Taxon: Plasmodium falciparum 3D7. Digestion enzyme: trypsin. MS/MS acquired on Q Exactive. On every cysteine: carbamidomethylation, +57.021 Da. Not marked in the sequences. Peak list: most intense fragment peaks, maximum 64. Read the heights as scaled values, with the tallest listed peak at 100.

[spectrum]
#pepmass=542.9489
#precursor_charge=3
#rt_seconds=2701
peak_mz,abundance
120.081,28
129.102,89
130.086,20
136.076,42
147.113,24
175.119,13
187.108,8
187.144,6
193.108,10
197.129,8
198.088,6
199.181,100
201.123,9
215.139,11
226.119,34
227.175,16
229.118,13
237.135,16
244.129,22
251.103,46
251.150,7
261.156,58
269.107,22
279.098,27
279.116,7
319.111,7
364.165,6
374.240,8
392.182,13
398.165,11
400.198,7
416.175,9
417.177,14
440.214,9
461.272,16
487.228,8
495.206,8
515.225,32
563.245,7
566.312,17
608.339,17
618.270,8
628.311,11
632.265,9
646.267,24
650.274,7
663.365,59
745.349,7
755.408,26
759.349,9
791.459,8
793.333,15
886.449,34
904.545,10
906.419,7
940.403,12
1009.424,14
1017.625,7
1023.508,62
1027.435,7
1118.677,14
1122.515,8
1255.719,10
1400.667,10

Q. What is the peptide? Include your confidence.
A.
1. IIDYVHMFFSINK (secure)

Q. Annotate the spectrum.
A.
147.113	y1
261.156	y2
374.240	y3
461.272	y4
608.339	y5
755.408	y6
886.449	y7
1023.508	y8
1400.667	y11
227.175	b2
129.102	y1-H2O
130.086	y1-NH3
244.129	y2-NH3
199.181	a2
392.182	int. IDY
400.198	int. YVH
416.175	int. HMF
515.225	int. DYVH
563.245	int. HMFF
120.081	Imm-F
136.076	Imm-Y